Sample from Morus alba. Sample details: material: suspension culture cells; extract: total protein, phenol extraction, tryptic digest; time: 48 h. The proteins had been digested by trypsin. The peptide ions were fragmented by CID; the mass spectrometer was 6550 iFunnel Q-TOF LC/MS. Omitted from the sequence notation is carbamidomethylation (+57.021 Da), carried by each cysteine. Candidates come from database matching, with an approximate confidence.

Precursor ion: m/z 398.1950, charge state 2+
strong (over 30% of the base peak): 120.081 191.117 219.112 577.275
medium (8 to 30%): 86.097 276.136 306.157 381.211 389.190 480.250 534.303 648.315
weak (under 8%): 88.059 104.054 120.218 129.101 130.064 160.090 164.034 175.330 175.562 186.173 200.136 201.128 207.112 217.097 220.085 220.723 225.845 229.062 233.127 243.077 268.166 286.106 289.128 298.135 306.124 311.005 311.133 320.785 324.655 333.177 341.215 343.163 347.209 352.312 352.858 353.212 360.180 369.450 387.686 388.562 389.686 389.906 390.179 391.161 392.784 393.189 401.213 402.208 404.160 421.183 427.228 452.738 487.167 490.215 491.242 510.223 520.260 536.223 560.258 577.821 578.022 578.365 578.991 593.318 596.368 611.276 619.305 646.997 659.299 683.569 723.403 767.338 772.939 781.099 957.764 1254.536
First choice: FAGVDMR
Confidence in the match: fairly confident
Calculated monoisotopic mass: 794.3745 Da
Intensity explained: 57%
Backbone bonds with an ion: 5 of 6
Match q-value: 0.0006
Measured neutral mass: 794.375 Da
Marked peaks: 104.054 (imm M); 120.081 (imm F); 191.117 (a2); 219.112 (b2); 276.136 (b3); 289.128 (y2-NH3); 306.157 (y2); 324.655 (y6++); 343.163 (internal AGVD); 389.190 (parent-H2O++); 389.686 (parent-NH3++); 404.160 (y3-NH3); 421.183 (y3); 520.260 (y4); 560.258 (y5-NH3); 577.275 (y5); 648.315 (y6)